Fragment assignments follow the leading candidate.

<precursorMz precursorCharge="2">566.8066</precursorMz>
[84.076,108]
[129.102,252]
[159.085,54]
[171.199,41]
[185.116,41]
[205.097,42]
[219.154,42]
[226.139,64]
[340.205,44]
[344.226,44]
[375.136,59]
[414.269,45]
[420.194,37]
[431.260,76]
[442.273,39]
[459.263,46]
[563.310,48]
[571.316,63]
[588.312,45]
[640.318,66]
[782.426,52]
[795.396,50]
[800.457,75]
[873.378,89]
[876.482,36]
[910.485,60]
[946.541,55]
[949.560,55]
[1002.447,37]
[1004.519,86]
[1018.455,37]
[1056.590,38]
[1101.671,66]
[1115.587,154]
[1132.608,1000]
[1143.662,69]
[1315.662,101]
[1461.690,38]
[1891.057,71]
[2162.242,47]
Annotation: 205.097 is y1, 1004.519 is y9, 442.273 is b4, 571.316 is b5, 910.485 is b9-H2O, 414.269 is a4
Leading candidate: KELAEAASKW - high
Modified residues: none
Formula: C51H81N13O16
Calculated monoisotopic mass: 1131.5924 Da
Share of listed intensity explained: 10%
Cleavages seen: 4 of 9
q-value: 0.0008
Protein: Periphilin-1 (PPHLN1, Q8NEY8)
Residues: 227-236
Protein's organism: Homo sapiens

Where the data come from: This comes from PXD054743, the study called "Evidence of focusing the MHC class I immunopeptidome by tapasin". Sample from Homo sapiens. Experimental condition: strain: LCL 721.220; material: B-lymphoblast cell line; genotype: HLA-B*44:02 with tapasin; extract: MHC class I immunoaffinity purified peptides, acid eluted; fraction: 7. Digestion enzyme: none used. The peptides were measured on TripleTOF 5600.